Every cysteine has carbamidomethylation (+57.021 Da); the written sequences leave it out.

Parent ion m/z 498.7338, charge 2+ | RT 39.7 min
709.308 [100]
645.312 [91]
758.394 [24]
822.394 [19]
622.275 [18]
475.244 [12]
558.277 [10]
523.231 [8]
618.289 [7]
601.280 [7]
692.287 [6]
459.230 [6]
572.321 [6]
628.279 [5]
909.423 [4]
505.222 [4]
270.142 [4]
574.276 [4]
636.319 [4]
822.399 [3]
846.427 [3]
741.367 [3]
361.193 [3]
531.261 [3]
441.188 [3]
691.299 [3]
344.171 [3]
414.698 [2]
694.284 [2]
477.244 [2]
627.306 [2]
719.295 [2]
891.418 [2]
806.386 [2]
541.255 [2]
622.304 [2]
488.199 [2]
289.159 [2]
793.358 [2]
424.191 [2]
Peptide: SSISM[Oxidation]NRW, confident
Modified residues: oxidation on M5 | Monoisotopic mass: 995.4495 Da | Matched intensity: 78% | Bonds covered: 6 of 7 | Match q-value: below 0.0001 | Protein: Probable mitochondrial-processing peptidase subunit beta (qcr1, Q9P7X1) | Protein's organism: Schizosaccharomyces pombe
Fragment ions: y2 (361.19), y3 (475.24), y4 (622.28), y5 (709.31), y6 (822.39), y7 (909.42), y2-NH3 (344.17), y4-CH4SO (558.28), y5-CH4SO (645.31), y5-H2O (691.30), y5-NH3 (692.29), y6-CH4SO (758.39), y7-H2O (891.42), b3-H2O (270.14), int. SM[Oxidation]NR (505.22)

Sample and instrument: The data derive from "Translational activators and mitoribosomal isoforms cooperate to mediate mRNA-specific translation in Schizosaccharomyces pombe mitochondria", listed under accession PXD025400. Taxon: Schizosaccharomyces pombe 927. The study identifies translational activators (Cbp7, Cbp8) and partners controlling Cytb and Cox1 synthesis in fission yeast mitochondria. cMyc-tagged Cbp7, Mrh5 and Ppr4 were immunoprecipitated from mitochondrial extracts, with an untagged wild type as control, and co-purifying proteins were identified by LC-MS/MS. Conditions of this sample: material: mitochondria; extract: anti-cMyc immunoprecipitate. Digested with trypsin. The instrument in this experiment was timsTOF Pro.